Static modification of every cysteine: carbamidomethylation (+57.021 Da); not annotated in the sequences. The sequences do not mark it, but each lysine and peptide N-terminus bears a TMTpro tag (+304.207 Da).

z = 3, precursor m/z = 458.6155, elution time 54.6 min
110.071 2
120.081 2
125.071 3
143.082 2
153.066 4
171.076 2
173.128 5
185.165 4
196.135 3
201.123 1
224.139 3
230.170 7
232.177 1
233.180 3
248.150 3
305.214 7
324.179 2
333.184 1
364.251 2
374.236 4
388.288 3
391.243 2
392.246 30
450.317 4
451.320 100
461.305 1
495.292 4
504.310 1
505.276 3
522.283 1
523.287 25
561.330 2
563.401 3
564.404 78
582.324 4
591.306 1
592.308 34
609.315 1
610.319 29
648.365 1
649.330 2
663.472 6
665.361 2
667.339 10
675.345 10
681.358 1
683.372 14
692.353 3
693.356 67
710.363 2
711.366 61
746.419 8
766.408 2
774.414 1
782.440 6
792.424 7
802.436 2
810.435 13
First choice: SMSTVLK
Estimated confidence: low, 55%
Other possibilities: SMSTVIK (low, 40%)
Leucine and isoleucine cannot be told apart here.
Peak assignments for the first candidate: 451.320 is y1, 564.404 is y2, 663.472 is y3, 392.246 is b1, 523.287 is b2, 610.319 is b3, 711.366 is b4, 810.435 is b5, 505.276 is b2-H2O, 592.308 is b3-H2O, 693.356 is b4-H2O, 792.424 is b5-H2O, 364.251 is a1, 495.292 is a2, 582.324 is a3, 683.372 is a4, 782.440 is a5, 173.128 is internal-TV-CO, 201.123 is internal-TV, 305.214 is tag ion

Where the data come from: The sample material stems from Rattus norvegicus. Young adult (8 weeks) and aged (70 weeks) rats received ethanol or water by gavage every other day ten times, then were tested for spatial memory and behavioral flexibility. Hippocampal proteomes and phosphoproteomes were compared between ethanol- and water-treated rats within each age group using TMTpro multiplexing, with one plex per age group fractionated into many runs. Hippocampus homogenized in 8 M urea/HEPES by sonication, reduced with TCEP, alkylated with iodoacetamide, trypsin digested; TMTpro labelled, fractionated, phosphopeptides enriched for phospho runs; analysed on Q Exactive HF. Conditions of this sample: material: hippocampus; time: young adult (8 weeks old at start); tmt mix: ethanol gavage and water gavage rats; fraction: 13. Enzymatic digestion was performed using trypsin. Run on Q Exactive HF.